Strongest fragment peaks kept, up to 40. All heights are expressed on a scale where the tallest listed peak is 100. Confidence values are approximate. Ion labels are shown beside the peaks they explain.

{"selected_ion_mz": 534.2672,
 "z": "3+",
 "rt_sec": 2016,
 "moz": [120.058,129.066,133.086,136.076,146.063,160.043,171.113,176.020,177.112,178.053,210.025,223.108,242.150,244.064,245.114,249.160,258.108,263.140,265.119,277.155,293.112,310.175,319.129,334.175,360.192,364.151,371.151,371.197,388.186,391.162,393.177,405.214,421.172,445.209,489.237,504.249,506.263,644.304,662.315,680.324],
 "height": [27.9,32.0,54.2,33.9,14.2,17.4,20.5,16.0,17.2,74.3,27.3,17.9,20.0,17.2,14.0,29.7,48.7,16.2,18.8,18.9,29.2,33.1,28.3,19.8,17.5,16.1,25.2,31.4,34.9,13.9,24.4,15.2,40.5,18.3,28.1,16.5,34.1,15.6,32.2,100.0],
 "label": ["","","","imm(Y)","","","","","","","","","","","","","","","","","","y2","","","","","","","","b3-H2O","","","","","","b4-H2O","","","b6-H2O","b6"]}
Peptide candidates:
1) (cam)-SYTITGLQPGTDYK (0.40)
Measured neutral mass: 1599.780 Da

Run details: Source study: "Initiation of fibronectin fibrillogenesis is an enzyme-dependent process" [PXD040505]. The specimen is from Homo sapiens. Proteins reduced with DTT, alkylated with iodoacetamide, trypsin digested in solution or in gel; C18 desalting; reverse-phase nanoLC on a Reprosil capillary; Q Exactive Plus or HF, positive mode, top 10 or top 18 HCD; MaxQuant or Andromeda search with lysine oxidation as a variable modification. Cleavage enzyme: trypsin. Fragmentation: HCD.